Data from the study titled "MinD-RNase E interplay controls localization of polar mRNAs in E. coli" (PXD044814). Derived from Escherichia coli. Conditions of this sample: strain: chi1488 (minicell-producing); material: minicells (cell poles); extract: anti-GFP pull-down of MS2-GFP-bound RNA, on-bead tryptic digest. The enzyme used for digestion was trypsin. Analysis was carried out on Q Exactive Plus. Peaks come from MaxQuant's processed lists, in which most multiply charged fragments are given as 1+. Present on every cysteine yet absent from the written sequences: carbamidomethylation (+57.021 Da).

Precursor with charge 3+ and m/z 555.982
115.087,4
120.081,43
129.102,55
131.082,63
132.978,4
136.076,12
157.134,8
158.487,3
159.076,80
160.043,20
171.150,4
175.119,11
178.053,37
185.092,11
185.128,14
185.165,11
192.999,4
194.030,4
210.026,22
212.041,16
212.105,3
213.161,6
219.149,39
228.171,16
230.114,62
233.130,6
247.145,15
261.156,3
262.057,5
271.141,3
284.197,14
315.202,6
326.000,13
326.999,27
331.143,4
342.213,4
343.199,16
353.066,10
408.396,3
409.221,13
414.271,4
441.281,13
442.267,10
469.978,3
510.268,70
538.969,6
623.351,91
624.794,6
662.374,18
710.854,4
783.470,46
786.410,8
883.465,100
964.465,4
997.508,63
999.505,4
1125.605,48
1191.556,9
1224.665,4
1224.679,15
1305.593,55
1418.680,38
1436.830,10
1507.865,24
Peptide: SAALVVKNPYLTYAR
Reliability: very strong
Next best: nothing close
Explained intensity: 64%
Bond coverage: 12 of 14
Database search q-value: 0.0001
Protein match: UDP-3-O-(3-hydroxymyristoyl)glucosamine N-acyltransferase (lpxD, P65323)
Observed mass: 1664.924 Da
Residues whose order the peaks leave open: S1-A2, Y13-A14
Fragment assignments:
115.087,4 [unknown]
120.081,43 [unknown]
129.102,55 [unknown]
131.082,63 [a2]
132.978,4 [unknown]
136.076,12 [imm. Y]
157.134,8 [int AL-CO]
158.487,3 [unknown]
159.076,80 [b2]
160.043,20 [unknown]
171.150,4 [unknown]
175.119,11 [y1]
178.053,37 [unknown]
185.092,11 [unknown]
185.128,14 [int AL]
185.165,11 [int LV-CO]
192.999,4 [unknown]
194.030,4 [unknown]
210.026,22 [unknown]
212.041,16 [unknown]
212.105,3 [b3-H2O]
213.161,6 [int LV]
219.149,39 [unknown]
228.171,16 [int VK]
230.114,62 [b3]
233.130,6 [unknown]
247.145,15 [unknown]
261.156,3 [unknown]
262.057,5 [unknown]
271.141,3 [unknown]
284.197,14 [int ALV]
315.202,6 [a4]
326.000,13 [unknown]
326.999,27 [unknown]
331.143,4 [unknown]
342.213,4 [int VKN]
343.199,16 [b4]
353.066,10 [unknown]
408.396,3 [unknown]
409.221,13 [y3]
414.271,4 [a5]
441.281,13 [int VVKN]
442.267,10 [b5]
469.978,3 [unknown]
510.268,70 [y4]
538.969,6 [unknown]
623.351,91 [y5]
624.794,6 [unknown]
662.374,18 [y11 2+]
710.854,4 [unknown]
783.470,46 [b8]
786.410,8 [y6]
883.465,100 [y7]
964.465,4 [unknown]
997.508,63 [y8]
999.505,4 [unknown]
1125.605,48 [y9]
1191.556,9 [unknown]
1224.665,4 [unknown]
1224.679,15 [y10]
1305.593,55 [unknown]
1418.680,38 [unknown]
1436.830,10 [y12]
1507.865,24 [y13]